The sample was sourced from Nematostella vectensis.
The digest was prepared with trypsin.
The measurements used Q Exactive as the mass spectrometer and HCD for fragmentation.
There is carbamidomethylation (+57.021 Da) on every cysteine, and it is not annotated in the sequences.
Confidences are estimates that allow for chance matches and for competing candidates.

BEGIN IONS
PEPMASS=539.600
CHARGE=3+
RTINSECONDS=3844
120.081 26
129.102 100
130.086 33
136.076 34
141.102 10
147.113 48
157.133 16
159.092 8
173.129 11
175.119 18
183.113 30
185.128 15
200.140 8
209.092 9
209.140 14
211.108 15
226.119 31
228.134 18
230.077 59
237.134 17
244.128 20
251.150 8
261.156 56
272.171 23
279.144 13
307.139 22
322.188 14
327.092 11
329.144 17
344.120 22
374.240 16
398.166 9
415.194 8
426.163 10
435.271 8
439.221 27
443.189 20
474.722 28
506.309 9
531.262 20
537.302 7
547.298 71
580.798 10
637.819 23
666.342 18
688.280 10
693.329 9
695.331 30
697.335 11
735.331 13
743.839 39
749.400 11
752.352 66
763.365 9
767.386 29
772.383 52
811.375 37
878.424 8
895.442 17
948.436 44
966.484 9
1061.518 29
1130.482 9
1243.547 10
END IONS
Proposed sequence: INDNVLHNCYLNK
Certainty: near certain, 99%
Formula: C69H109N21O22S
Calculated mass: 1615.7777 Da
Share of listed intensity explained: 57%
Source protein: GDP-L-fucose synthase (NEMVEDRAFT_v1g124032, A7SMS4)
Organism: Nematostella vectensis
Measured neutral mass: 1615.778 Da
Order not fixed by the main ion series: none
Interpreted peaks: 129.102 [y1-H2O] | 752.352 [y12²⁺] | 230.077 [int(ND)] | 261.156 [y2] | 147.113 [y1] | 948.436 [y7] | 743.839 [y12-NH3²⁺] | 811.375 [y6] | 136.076 [imm. Y] | 130.086 [y1-NH3] | 695.331 [y11²⁺] | 1061.518 [y8] | 474.722 [y7²⁺] | 637.819 [y10²⁺] | 344.120 [int(NDN)] | 443.189 [int(NDNV)] | 244.128 [y2-NH3] | 531.262 [y8²⁺] | 228.134 [b2] | 329.144 [int(DNV)] | 374.240 [y3] | 211.108 [b2-NH3] | 697.335 [y5] | 580.798 [y9²⁺] | 1243.547 [b10] | 251.150 [int(LH)] | 200.140 [a2] | 537.302 [y4]